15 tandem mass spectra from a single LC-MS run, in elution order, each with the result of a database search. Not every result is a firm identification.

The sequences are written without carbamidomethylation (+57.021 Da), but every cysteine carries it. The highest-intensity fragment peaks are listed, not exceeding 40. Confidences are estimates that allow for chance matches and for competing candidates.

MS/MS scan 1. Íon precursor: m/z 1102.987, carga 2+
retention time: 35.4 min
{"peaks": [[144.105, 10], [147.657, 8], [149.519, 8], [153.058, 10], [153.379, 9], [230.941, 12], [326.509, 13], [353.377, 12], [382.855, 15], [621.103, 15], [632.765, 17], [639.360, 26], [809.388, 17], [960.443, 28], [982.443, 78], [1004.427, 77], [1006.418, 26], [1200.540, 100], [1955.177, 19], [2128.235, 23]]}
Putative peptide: unassigned

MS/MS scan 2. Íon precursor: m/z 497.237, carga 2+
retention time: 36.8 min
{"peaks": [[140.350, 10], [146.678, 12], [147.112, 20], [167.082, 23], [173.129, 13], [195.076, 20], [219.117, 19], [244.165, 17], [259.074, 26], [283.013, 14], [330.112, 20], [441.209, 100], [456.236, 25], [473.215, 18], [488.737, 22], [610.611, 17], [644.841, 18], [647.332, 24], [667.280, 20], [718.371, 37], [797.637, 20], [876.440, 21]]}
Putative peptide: QM[Oxidation]AAQDSVK 0.90
Explained intensity: 25% | Order not shown by the fragments: Q1-M2, A4-V8
Matched peaks: 147.112 [y(1)] | 259.074 [b(2)-NH3] | 330.112 [b(3)-NH3] | 647.332 [y(6)] | 718.371 [y(7)]

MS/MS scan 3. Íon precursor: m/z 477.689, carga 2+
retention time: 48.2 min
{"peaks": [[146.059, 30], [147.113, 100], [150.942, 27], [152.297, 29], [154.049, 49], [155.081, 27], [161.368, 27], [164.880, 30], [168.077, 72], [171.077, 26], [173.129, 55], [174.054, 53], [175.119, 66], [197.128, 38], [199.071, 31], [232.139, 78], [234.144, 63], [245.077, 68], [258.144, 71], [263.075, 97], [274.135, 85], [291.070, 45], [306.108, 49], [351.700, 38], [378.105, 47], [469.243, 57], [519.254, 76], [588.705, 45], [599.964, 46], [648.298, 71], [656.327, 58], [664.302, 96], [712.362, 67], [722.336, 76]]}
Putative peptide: unknown

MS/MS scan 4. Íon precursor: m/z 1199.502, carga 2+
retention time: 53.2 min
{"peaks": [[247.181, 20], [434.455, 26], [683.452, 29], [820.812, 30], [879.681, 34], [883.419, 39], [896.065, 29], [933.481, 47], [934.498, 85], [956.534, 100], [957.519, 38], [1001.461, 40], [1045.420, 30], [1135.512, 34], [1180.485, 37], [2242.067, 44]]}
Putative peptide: none found

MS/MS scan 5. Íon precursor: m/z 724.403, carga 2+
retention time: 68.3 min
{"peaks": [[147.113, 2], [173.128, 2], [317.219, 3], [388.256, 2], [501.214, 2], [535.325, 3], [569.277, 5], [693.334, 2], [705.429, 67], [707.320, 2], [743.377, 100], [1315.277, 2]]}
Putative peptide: no confident match

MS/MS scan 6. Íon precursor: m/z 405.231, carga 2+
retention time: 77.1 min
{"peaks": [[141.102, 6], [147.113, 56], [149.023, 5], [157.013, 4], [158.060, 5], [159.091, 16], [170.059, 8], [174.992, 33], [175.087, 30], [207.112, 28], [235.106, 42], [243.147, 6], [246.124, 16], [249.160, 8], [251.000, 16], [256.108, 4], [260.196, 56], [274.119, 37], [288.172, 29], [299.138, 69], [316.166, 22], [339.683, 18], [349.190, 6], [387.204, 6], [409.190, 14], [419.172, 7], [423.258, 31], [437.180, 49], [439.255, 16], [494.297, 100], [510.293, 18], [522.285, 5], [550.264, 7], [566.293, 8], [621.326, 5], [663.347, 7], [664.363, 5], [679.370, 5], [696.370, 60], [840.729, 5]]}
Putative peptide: no confident match

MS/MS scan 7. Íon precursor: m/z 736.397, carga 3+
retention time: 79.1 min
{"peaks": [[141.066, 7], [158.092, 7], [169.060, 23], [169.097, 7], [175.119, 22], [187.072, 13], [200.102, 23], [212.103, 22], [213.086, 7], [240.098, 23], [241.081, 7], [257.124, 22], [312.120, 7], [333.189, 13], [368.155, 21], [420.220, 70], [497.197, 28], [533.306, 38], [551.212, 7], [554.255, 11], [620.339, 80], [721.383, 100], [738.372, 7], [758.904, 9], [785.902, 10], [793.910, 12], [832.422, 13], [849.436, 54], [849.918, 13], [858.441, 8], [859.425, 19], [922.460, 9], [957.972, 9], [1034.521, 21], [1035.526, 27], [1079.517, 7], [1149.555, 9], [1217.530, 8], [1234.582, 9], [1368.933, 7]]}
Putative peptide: unassigned

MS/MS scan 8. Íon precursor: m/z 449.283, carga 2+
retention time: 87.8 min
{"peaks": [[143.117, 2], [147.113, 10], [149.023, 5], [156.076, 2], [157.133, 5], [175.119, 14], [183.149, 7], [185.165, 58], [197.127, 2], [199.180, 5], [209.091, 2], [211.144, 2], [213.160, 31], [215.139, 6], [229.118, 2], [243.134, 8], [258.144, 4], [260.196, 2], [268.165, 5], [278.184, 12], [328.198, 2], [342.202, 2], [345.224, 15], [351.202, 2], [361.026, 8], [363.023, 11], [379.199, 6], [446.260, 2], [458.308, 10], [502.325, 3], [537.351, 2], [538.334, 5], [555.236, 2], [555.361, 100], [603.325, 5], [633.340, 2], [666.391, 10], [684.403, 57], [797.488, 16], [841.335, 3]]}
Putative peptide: not identified

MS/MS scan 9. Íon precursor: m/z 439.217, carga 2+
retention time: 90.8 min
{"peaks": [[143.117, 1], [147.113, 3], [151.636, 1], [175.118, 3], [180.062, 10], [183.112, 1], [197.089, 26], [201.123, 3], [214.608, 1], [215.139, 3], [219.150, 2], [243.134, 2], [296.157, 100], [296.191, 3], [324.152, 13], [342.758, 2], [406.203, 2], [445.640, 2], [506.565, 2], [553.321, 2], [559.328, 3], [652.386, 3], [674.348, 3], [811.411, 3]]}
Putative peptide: unassigned

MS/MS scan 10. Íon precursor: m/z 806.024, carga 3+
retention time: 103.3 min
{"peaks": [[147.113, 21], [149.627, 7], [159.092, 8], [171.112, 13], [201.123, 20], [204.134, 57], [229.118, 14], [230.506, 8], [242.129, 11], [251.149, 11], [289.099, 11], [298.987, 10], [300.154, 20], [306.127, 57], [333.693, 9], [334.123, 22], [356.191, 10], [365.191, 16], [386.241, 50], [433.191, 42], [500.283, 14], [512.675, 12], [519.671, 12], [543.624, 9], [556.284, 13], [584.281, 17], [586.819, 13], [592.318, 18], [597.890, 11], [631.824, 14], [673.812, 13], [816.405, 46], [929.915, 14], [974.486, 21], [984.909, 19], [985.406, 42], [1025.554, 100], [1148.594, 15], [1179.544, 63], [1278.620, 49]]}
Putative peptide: unidentified
Seems to contain ions of: M[Oxidation]WVDYCQLNPAAK, 2+, precursor 806.37. Ions: 147.113 [y(1)] | 334.123 [b(2)] | 386.241 [y(4)] | 433.191 [b(3)] | 500.283 [y(5)] | 1179.544 [y(10)] | 1278.620 [y(11)]

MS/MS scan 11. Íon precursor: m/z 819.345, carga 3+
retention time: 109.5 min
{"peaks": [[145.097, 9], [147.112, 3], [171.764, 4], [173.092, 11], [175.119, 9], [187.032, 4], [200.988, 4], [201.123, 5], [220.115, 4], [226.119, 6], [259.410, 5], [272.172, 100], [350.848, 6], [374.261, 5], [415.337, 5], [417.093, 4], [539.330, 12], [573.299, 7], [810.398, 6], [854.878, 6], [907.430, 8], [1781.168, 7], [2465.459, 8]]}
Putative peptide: no peptide assigned

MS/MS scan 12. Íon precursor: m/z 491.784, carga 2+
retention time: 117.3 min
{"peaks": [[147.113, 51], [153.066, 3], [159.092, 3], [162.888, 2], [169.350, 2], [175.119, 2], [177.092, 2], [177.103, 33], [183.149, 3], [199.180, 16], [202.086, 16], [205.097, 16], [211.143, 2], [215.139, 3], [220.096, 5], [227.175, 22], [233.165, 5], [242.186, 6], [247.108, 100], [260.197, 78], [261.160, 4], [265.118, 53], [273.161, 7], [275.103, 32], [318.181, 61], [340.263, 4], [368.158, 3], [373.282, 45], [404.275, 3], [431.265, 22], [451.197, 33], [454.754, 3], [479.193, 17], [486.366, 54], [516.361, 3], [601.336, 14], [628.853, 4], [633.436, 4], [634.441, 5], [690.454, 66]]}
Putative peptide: EYGFIILK 0.98
Explained intensity: 73% | Order not shown by the fragments: E1-Y2
Matched peaks: 147.113 [y(1)] | 177.103 [GF-CO internal] | 199.180 [II-CO internal] | 205.097 [GF internal] | 227.175 [II internal] | 233.165 [FI-CO internal] | 242.186 [y(2)-H2O] | 260.197 [y(2)] | 261.160 [FI internal] | 265.118 [a(2)] | 275.103 [b(2)-H2O] | 318.181 [GFI internal] | 368.158 [YGF internal] | 373.282 [y(3)] | 431.265 [GFII internal] | 479.193 [b(4)-H2O] | 486.366 [y(4)] | 633.436 [y(5)] | 690.454 [y(6)]

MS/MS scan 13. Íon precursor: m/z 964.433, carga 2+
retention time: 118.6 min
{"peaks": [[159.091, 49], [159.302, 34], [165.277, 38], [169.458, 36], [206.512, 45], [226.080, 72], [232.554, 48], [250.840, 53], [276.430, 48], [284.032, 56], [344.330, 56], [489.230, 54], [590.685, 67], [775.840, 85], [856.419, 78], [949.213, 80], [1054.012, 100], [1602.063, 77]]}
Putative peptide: not identified

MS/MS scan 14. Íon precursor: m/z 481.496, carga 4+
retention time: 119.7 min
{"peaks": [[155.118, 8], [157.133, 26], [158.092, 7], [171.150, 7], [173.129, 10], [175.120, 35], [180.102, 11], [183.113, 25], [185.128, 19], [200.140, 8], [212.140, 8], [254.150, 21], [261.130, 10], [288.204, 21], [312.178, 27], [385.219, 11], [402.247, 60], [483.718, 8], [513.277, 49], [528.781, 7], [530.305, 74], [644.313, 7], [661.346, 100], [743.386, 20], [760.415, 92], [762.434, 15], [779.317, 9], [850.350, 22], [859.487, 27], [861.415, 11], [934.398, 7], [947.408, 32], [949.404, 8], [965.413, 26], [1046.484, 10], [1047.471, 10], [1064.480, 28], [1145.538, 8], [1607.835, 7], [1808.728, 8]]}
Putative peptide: unassigned

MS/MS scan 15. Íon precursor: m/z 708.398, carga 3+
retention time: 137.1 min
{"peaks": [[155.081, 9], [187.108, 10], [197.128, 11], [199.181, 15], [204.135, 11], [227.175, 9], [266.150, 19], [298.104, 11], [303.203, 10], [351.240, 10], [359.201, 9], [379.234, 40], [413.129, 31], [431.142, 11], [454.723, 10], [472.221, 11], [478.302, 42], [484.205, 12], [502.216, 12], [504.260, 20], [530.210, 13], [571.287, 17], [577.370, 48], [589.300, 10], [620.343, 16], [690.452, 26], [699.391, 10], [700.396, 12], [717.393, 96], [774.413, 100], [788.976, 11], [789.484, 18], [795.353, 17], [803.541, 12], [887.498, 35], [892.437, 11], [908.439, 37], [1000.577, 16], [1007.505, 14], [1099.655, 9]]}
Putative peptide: unassigned

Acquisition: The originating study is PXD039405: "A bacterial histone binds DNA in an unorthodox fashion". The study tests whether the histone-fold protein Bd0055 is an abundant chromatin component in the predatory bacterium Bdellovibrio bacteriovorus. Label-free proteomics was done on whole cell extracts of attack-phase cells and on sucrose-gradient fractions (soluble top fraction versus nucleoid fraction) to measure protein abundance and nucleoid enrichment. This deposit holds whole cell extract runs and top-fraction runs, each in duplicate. Sample details: organism: Bdellovibrio bacteriovorus; material: cells; extract: whole cell extract; method: Q Exactive, HCD, 120 min gradient. Proteins were digested with trypsin. Peptide fragmentation: HCD.